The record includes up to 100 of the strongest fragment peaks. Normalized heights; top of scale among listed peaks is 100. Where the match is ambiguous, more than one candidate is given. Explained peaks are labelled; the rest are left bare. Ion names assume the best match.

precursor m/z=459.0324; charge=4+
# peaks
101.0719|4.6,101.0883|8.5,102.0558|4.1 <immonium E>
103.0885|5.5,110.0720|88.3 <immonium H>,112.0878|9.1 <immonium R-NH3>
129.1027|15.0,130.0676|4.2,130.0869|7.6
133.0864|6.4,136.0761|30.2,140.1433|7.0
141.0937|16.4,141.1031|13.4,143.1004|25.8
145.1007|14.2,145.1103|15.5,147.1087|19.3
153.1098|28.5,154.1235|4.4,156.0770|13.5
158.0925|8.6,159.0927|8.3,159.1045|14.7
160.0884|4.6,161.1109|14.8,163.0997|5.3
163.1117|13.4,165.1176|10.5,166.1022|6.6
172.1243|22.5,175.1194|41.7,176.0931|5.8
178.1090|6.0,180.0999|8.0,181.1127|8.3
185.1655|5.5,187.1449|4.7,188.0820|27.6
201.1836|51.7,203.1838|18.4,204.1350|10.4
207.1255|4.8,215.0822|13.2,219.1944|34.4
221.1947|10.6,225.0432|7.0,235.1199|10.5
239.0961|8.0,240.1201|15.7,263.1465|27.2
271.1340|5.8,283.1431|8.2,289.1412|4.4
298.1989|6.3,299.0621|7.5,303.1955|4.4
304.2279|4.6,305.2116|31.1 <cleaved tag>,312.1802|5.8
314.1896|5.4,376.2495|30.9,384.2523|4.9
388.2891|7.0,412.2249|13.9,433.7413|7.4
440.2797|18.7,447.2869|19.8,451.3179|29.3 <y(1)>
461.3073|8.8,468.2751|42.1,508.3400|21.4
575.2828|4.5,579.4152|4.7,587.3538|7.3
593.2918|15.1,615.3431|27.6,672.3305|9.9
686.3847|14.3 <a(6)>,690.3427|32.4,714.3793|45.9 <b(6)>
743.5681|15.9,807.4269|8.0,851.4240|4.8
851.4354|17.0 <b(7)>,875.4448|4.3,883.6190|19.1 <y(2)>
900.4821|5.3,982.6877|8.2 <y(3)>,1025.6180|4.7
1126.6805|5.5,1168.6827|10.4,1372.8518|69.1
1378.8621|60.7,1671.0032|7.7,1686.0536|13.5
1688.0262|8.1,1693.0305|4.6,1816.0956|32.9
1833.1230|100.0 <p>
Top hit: LRSEIDHVK(+304.21)K(+304.21) (confidence 45%); something unlisted (confidence 55%)

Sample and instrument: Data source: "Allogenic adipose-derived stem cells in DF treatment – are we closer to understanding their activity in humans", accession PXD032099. The analysed material came from Homo sapiens. Conditions of this sample: material: wound scraping; clinical group: neuropathic diabetic foot ulcer. The protein sample was treated with trypsin for digestion. MS used: Q Exactive. The peak lists were processed by MaxQuant, which moves fragments of known charge to their 1+ m/z.